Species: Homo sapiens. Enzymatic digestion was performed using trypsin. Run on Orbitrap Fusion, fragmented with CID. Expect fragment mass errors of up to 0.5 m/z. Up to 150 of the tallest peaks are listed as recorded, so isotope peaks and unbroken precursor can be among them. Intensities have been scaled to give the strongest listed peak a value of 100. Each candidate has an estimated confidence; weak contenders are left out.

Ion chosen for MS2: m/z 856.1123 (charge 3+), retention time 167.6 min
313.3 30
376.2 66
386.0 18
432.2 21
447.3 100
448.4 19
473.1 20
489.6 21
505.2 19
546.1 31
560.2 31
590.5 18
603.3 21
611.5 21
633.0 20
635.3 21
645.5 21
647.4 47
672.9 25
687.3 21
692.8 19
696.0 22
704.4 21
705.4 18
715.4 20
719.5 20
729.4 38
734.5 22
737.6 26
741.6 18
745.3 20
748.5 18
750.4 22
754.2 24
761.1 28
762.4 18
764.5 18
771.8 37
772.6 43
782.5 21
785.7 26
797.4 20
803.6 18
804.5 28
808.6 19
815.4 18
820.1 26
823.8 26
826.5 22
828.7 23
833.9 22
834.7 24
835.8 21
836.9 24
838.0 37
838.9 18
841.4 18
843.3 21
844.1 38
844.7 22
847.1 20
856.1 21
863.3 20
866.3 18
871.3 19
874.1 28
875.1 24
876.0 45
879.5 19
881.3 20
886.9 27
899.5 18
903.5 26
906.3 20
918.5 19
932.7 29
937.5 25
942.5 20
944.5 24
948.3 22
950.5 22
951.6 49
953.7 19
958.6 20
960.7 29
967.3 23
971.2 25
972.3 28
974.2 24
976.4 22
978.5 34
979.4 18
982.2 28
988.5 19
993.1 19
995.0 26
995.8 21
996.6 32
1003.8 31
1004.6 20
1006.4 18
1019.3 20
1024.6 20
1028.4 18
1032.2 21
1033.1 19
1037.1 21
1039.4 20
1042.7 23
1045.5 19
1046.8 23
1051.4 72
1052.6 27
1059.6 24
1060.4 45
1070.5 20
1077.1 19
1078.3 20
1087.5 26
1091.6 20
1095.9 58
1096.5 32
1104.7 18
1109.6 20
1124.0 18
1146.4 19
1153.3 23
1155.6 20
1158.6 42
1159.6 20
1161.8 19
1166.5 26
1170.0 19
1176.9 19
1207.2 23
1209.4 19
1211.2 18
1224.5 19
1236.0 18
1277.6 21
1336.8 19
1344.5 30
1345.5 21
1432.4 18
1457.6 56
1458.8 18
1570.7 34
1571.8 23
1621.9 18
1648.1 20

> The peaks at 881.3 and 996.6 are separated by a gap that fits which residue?
gap=115.3; residue=aspartate (D); residue mass=115.0

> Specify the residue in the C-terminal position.
Lysine [K].

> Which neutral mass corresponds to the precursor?
Result 2565.315 Da; calc: (m/z − 1.00728) × 3.

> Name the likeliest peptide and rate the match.
  YAPTEAQLNAVDALIDSM[Oxidation]SLAK[TMT6plex] (confidence 99%)

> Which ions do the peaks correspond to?
- 376.2: y1
- 447.3: y2
- 448.4: y2 13C
- 560.2: y3
- 647.4: y4
- 672.9: b13++
- 729.4: b14++
- 847.1: y14++
- 881.3: y6
- 886.9: b17++
- 903.5: y15++
- 951.6: b18-H2O++
- 960.7: b18++
- 988.5: b9
- 996.6: y7
- 1051.4: b20-H2O++
- 1059.6: b10
- 1060.4: b20++
- 1095.9: b21++
- 1109.6: y8
- 1158.6: b11
- 1159.6: b11 13C
- 1166.5: y20++
- 1344.5: b13
- 1345.5: b13 13C
- 1457.6: b14
- 1570.7: b15
- 1571.8: b15 13C

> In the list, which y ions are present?
y1, y2, y3, y4, y6, y7, y8, y14, y15 and y20.